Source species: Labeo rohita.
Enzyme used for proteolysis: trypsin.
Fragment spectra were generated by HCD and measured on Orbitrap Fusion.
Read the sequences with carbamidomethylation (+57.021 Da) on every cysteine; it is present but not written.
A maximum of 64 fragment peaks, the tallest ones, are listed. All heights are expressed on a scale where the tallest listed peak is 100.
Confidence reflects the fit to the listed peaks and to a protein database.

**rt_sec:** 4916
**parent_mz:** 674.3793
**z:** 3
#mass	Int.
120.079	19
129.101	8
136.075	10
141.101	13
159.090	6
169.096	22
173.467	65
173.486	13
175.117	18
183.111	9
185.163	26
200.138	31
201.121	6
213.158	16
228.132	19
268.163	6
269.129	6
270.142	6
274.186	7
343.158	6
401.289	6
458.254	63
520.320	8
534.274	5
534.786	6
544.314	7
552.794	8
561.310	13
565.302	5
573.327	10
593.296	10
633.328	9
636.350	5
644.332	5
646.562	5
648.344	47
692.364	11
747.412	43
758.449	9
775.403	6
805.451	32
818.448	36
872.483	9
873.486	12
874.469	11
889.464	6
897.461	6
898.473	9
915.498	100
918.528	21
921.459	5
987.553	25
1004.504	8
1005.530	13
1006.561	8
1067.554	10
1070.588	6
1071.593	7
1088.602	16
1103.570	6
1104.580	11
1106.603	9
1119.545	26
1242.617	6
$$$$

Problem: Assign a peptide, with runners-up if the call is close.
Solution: LVIGHN(+0.98)GILSTPAVSCIIR
Confidence in the match: good

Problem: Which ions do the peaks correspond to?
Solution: y1 = 175.117, y4 = 561.310, y5 = 648.344, y6 = 747.412, y7 = 818.448, y8 = 915.498, y8^2+ = 458.254, y10 = 1103.570, b2 = 213.158, b5 = 520.320, b7 = 692.364, b8 = 805.451, b9 = 918.528, b11 = 1106.603, y8-NH3 = 898.473, b10-H2O = 987.553, b11-H2O = 1088.602, a2 = 185.163, int PA-CO = 141.101, int PA = 169.096, int LS-H2O = 183.111, int LS = 201.121, int PAV = 268.163, int TPA = 270.142

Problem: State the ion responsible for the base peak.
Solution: m/z 915.498 is assigned as y8, that is, the last 8 residues (PAVSCIIR), charge 1+.

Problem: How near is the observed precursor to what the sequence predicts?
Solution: Computed m/z 674.3786, giving +1.1 ppm error.